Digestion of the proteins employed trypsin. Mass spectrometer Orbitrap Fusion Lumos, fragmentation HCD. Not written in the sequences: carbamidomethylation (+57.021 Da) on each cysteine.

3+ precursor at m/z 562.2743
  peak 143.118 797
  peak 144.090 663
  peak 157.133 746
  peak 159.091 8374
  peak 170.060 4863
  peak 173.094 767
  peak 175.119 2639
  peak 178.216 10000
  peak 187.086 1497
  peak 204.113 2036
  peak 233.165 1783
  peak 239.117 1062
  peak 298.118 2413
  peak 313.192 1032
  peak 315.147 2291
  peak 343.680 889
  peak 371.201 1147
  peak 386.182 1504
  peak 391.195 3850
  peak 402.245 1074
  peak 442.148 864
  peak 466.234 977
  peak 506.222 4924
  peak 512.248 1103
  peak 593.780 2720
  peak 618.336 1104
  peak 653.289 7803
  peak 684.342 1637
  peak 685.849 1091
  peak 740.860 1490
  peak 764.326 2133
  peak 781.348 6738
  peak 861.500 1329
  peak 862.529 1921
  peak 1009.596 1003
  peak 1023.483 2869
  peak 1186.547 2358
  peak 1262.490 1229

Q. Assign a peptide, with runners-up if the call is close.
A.
#1 WQAIYK(gg)QFDTDR - confident

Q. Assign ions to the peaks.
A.
- immonium W, 159.091
- y_1, 175.119
- b_2-NH3, 298.118
- b_2, 315.147
- b_3, 386.182
- y_3, 391.195
- y_4, 506.222
- y_7(2+), 512.248
- y_8(2+), 593.780
- y_5, 653.289
- y_11-H2O(2+), 740.860
- y_6-NH3, 764.326
- y_6, 781.348
- y_7, 1023.483
- y_8, 1186.547

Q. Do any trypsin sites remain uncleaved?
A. No missed cleavages.